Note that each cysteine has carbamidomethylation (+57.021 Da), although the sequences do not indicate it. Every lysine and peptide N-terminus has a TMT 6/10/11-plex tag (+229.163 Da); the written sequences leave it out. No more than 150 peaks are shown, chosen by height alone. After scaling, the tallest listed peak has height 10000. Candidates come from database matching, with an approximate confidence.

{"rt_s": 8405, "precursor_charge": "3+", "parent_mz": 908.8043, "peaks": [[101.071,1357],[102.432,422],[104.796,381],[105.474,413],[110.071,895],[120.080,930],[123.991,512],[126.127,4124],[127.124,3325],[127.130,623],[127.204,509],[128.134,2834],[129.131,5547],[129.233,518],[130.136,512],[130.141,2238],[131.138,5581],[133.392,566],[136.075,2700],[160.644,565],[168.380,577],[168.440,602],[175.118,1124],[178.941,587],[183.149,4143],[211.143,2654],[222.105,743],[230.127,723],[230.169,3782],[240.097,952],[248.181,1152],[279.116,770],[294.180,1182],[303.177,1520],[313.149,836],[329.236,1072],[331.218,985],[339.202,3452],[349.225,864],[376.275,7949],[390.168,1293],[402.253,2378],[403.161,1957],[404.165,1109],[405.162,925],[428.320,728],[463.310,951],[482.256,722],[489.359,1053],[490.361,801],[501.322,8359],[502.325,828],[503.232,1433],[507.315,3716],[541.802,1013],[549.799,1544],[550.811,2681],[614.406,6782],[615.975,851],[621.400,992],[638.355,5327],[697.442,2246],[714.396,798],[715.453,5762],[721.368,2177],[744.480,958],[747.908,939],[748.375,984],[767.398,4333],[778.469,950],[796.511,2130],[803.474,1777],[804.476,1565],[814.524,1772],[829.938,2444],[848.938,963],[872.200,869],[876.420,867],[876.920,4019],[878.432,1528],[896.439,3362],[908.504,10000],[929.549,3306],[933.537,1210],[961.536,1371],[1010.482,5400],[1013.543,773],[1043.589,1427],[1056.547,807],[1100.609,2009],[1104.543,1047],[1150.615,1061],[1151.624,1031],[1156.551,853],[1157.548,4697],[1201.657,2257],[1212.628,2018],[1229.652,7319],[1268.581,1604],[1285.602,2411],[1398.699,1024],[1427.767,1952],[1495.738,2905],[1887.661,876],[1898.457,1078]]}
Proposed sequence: TAVITVDNGEPIQFNEEMMK (very high, 99%)
Monoisotopic mass: 2723.3916 Da
Error: -0.2 ppm
Backbone bonds with an ion: 19 of 19
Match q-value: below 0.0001
Protein match: Aminotransferase class I/classII large domain-containing protein (AADAT, A0ABI7WUK7)
Location: 50-69
Neutral mass: 2723.391 Da
Residues the ladder does not order: none
Marked peaks:
imm Q	101.07
imm F	120.08
tag reporter	126.13
tag reporter	127.12
tag reporter	127.13
tag reporter	128.13
tag reporter	129.13
tag reporter	130.14
tag reporter	130.14
tag reporter	131.14
internal PI-CO	183.15
internal PI	211.14
tag ion	230.17
b1	331.22
internal PIQ	339.20
y1	376.28
b2	402.25
b3	501.32
b3 M+1	502.33
y2	507.32
b4	614.41
y3	638.36
b5-H2O	697.44
b5	715.45
y10(2+)	748.38
y4	767.40
b6-H2O	796.51
b6	814.52
y5-H2O	878.43
y5	896.44
b7	929.55
y6	1010.48
b8	1043.59
b9	1100.61
y7	1157.55
a10	1201.66
b10-NH3	1212.63
b10	1229.65
y8-NH3	1268.58
y8	1285.60
y9	1398.70
y10	1495.74

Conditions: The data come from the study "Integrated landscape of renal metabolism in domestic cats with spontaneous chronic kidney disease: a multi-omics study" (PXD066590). The sample derives from Felis catus. Sample conditions: material: kidney cortex. Digest: trypsin. Acquired on Orbitrap Fusion Lumos.